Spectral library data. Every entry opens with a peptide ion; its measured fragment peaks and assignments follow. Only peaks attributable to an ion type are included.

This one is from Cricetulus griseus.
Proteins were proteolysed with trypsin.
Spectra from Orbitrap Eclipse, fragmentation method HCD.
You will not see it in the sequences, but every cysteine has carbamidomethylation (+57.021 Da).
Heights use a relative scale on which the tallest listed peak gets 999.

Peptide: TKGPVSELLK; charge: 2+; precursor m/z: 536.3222
{129.102, 999}[y1-H2O]  {130.086, 86}[y1-NH3]  {147.112, 187}[y1]  {212.139, 63}[b2-H2O]
{230.150, 192}[b2]  {242.150, 31}[b5++]  {260.194, 40}[y2]  {269.161, 22}[b3-H2O]
{287.171, 22}[b3]  {367.197, 45}[b4-NH3]  {373.280, 21}[y3]  {485.797, 91}[y9++]
{589.358, 43}[y5]  {785.475, 102}[y7]  {812.451, 27}[b8]  {842.497, 592}[y8]
ID confidence: 99%

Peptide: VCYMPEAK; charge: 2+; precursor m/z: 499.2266
{104.052, 33}[imm(M)]  {129.102, 999}[y1-H2O]  {130.086, 173}[y1-NH3]  {133.042, 76}[imm(C(cam))]
{136.075, 195}[imm(Y)]  {147.112, 320}[y1]  {200.138, 58}[y2-H2O]  {201.123, 884}[y2-NH3]
{218.149, 285}[y2]  {232.110, 96}[a2]  {260.105, 222}[b2]  {298.138, 112}[internal PEA]
{423.169, 53}[b3]  {426.236, 39}[y4-H2O]  {444.245, 525}[y4]  {449.691, 125}[y7++]
{455.140, 44}[internal CYM]  {575.283, 167}[y5]  {738.346, 383}[y6]  {898.375, 214}[y7]
ID confidence: 99%

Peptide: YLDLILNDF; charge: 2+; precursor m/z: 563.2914
{120.080, 999}[imm(F)]  {136.075, 616}[imm(Y)]  {166.085, 779}[y1]  {227.175, 135}[internal LI]
{228.135, 155}[internal LN]  {229.117, 205}[internal LD]  {230.078, 181}[internal ND]  {249.158, 431}[a2]
{277.154, 239}[b2]  {281.111, 442}[y2]  {342.202, 399}[internal LDL]  {343.161, 224}[internal LND]
{392.180, 903}[b3]  {477.269, 263}[a4]  {505.267, 577}[b4]  {618.349, 214}[b5]
ID confidence: 99%